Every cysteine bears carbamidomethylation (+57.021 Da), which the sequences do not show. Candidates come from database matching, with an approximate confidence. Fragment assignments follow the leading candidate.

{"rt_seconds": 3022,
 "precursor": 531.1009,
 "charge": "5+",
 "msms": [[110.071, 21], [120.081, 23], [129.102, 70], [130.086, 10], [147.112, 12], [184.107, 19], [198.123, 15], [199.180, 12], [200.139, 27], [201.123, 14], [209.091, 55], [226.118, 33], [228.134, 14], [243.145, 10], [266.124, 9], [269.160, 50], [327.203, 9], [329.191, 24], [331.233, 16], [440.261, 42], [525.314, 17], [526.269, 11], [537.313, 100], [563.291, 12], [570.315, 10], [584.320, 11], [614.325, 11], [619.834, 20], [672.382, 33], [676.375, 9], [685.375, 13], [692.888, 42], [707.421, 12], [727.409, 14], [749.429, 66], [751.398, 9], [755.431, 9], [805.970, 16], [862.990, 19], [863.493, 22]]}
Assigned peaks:
147.112	y1+ +K
331.233	y3+ +AI
525.314	y5+ +GH
672.382	y6+ +F
692.888	y12++
749.429	y13++ +I
805.970	y14++ +I
862.990	y15++ +N
243.145	b2+ +NK
129.102	y1-H2O+
130.086	y1-NH3+
226.118	b2-NH3+
266.124	internal GHA
327.203	internal KPT
110.071	imm H
120.081	imm F
863.493	y15++ 13C
ID: NKPTKNMINIISRLQEVFGHAIK (90%)
Mods: none
Formula: C118H199N35O32S
Calculated monoisotopic mass: 2650.4741 Da
Precursor mass error: -2.3 ppm
Explained intensity: 45%
Bond coverage: 9 of 22
From protein: Arginine--tRNA ligase, cytoplasmic (RARS1, P54136)
Position in protein: 67-89
Species: Homo sapiens
Precursor neutral mass: 2650.468 Da
Residues the ladder does not order: N1-K2, P3-I8, S12-V17, G19-H20, A21-I22

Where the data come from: organism=Homo sapiens. Protease used: trypsin. How were the ions fragmented? By HCD.